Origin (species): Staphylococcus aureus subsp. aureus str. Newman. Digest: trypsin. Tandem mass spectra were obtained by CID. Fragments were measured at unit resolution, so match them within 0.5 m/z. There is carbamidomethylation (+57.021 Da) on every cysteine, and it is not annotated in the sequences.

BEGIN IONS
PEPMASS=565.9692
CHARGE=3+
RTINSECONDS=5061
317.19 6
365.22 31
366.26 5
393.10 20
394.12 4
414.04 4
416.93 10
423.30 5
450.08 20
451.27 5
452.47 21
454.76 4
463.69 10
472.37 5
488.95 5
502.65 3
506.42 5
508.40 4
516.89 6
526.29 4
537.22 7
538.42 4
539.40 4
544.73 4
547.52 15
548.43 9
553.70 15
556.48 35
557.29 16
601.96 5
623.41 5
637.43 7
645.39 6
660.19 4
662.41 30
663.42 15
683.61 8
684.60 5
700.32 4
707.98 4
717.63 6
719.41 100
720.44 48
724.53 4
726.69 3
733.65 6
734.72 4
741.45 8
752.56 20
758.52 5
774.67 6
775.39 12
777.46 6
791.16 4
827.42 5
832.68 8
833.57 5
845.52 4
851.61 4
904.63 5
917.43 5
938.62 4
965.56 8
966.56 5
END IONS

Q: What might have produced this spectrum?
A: RVYPELSVEEAYIK
Estimated confidence: very strong, 99%

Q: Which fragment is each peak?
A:
752.56  y6
775.39  b13²⁺
463.69  b8-H2O²⁺
645.39  b5
623.41  y5
758.52  b6
845.52  b7
938.62  y8
526.29  y9²⁺